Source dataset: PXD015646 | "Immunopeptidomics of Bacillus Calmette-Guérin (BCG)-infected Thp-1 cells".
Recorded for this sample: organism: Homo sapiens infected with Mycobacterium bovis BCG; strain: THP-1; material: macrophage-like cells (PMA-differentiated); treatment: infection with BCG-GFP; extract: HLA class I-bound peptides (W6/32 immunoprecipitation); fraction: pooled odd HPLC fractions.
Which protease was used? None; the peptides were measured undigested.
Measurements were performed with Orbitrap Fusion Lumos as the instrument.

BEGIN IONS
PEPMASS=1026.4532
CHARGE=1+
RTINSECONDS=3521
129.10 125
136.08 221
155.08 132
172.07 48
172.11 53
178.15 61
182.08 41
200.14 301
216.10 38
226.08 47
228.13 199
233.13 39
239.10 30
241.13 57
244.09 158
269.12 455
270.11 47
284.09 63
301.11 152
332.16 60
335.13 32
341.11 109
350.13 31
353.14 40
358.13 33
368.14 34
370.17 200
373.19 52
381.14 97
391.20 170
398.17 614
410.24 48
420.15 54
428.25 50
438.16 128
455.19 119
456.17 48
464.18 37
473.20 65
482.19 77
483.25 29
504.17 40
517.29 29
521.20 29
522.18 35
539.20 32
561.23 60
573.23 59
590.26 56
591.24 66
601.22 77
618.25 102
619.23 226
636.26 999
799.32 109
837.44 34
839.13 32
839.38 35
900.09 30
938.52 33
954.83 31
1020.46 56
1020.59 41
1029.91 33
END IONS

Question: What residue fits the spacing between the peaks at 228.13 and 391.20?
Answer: It works out to 163.07, which fits tyrosine (Y) (residue mass 163.06).

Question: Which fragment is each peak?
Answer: {"imm. Y": 136.08, "y1": 182.08, "a2": 200.14, "b2": 228.13, "y2": 239.10, "internal-PGN": 269.12, "internal-GNE": 301.11, "y3-H2O": 350.13, "internal-GNEG": 358.13, "y3": 368.14, "b3": 391.20, "internal-PGNE": 398.17, "internal-PGNEG": 455.19, "y4-H2O": 464.18, "y4": 482.19, "y5-H2O": 521.20, "y5-NH3": 522.18, "y5": 539.20, "y6-H2O": 618.25, "y6-NH3": 619.23, "y6": 636.26, "y7": 799.32}

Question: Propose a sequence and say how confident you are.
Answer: NLYPGNEGY (prob. 0.99)

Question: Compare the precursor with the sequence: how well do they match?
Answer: Compared with the calculated m/z (1026.4527), the error amounts to +0.5 ppm.

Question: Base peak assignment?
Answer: m/z 636.26 = y6; the last 6 residues (PGNEGY), charge 1+.

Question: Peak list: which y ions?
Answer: y1, y2, y3, y4, y5, y6 and y7.

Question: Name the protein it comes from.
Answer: Transcription factor SPT20 homolog (SUPT20H, Q8NEM7, Homo sapiens), residues 79 to 87.